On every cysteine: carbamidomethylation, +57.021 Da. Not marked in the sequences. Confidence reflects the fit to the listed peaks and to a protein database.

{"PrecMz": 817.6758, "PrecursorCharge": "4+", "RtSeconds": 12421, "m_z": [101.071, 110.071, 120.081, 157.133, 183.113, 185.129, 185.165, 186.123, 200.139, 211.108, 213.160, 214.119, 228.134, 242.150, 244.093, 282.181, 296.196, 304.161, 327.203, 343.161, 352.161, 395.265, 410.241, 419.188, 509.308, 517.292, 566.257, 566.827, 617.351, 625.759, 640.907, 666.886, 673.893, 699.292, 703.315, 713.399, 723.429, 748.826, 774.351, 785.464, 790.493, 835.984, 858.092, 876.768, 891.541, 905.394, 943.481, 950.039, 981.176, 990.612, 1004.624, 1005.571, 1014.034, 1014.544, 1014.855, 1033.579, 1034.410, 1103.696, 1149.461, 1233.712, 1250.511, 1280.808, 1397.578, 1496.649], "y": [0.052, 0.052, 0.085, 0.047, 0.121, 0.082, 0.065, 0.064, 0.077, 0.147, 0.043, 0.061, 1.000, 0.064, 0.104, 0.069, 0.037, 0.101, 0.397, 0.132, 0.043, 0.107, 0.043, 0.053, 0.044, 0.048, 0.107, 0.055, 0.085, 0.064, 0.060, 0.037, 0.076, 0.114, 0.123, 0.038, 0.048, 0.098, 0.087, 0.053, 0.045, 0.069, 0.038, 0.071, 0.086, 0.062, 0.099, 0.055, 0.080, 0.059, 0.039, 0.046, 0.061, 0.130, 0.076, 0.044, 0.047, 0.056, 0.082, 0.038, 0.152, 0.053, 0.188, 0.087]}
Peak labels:
304.161 y2 +RE
419.188 y3 +D
566.257 y4 +F
703.315 y5 +H
352.161 y5(2+)
774.351 y6 +A
905.394 y7 +M
1149.461 y9 +DE
1250.511 y10 +T
625.759 y10(2+)
1397.578 y11 +F
699.292 y11(2+)
1496.649 y12 +V
748.826 y12(2+)
876.768 y23(3+)
943.481 y25(3+) +TV
981.176 y26(3+) +I
228.134 b2 +LN
327.203 b3 +V
211.108 b2-NH3
200.139 a2
185.165 internal VI-CO
186.123 internal NV-CO
213.160 internal VI
214.119 internal NV
244.093 internal QD
343.161 internal VQD
101.071 immonium Q
110.071 immonium H
120.081 immonium F
Top candidate: LNVITVGPRGPLLVQDVVFTDEMAHFDRE
ID confidence: 99%
PTMs: none
Mass error: -0.5 ppm
Explained intensity: 65%
Bond coverage: 14 of 28
Protein match: Catalase (CAT, P04040)
Measured neutral mass: 3266.674 Da
Stretches of unproven order: L1-N2, T5-V6, G7-V17, D21-E22, R28-E29

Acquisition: Biological source: Homo sapiens. Ion dissociation was performed by HCD.